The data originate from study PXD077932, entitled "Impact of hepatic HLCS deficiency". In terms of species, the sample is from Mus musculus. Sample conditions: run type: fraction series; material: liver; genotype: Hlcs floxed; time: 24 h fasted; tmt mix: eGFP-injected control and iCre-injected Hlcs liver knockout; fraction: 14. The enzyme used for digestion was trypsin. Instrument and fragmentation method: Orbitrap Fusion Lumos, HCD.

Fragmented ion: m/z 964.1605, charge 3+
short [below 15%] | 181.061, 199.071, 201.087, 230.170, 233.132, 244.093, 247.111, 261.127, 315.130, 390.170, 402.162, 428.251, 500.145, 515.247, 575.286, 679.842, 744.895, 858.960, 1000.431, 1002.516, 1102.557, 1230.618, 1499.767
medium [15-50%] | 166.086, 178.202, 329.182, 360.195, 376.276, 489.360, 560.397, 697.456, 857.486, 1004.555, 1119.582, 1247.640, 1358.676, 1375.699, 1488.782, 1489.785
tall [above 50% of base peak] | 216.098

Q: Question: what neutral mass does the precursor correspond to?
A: A neutral mass of 2889.460 Da follows from (m/z − 1.00728) × 3.

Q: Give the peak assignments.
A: 376.28 y_1; 489.36 y_2; 560.40 y_3; 697.46 y_4; 857.49 y_5; 1004.56 y_6; 1119.58 y_7; 1247.64 y_8; 1375.70 y_9; 1488.78 y_10; 744.90 y_10^2; 216.10 b_2; 329.18 b_3; 428.25 b_4; 575.29 b_5; 1102.56 y_7-NH3; 1230.62 y_8-NH3; 1358.68 y_9-NH3; 679.84 y_9-NH3^2; 199.07 b_2-NH3; 201.09 EA internal; 233.13 M[+15.9949]L-CO internal; 244.09 EN internal; 247.11 VM[+15.9949] internal; 261.13 M[+15.9949]L internal; 315.13 AEN internal; 360.20 IVM[+15.9949] internal; 390.17 M[+15.9949]LE internal; 402.16 SAEN internal; 230.17 whole tag; 1489.79 y_10 M+1

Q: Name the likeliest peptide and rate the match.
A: SQIVM[+15.9949]LEASAENILQQDFC[+57.0215]HAIK[+229.1629] (99%)

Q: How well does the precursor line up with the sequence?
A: Calculated m/z: 964.1595; error: +1.0 ppm.

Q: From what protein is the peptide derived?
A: Polyribonucleotide nucleotidyltransferase 1, mitochondrial (Pnpt1, Q8K1R3), residues 224 to 246.

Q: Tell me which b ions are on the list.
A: b2, b3, b4 and b5.

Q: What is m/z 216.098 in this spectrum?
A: m/z: 216.098 | Ion: b_2 | Description: the first 2 residues (SQ), charge 1+